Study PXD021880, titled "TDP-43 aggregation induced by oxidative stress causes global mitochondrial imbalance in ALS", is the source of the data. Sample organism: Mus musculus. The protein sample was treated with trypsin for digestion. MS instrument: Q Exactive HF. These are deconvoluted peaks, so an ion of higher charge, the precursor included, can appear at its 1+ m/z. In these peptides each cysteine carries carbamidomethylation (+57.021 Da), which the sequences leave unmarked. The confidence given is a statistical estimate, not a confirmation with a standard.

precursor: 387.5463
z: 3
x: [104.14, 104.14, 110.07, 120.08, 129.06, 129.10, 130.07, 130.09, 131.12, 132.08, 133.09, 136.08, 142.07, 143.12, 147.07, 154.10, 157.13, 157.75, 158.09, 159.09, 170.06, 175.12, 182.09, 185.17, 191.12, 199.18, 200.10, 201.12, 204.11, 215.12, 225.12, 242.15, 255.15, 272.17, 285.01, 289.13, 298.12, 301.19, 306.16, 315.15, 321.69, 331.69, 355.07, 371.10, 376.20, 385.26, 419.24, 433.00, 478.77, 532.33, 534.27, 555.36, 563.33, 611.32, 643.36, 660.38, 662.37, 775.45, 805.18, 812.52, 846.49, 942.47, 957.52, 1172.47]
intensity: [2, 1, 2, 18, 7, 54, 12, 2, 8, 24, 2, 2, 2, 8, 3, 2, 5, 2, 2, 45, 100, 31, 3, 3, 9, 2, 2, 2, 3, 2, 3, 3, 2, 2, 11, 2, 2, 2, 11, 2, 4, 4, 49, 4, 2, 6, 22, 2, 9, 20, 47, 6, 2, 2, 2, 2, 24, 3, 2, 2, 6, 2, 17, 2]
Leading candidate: WQAIKDLMR
Certainty: 0.99
Calculated mass: 1159.6172 Da | Mass error: -0.1 ppm | Share of listed intensity explained: 35% | Bonds covered: 7 of 8 | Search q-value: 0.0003 | Source protein: Myelin expression factor 2 (Myef2, Q8C854) | Protein positions: 104-112 | Precursor neutral mass: 1159.617 Da
Marked peaks: y4 (534.27) | W immonium (159.09) | y1 (175.12) | y5 (662.37) | y3 (419.24) | y8-NH3 (957.52) | y2 (306.16) | y8-H2O++ (478.77) | y7 (846.49) | y5++ (331.69) | y6 (775.45) | b2-NH3 (298.12) | y1-NH3 (158.09) | y2-NH3 (289.13) | b2 (315.15)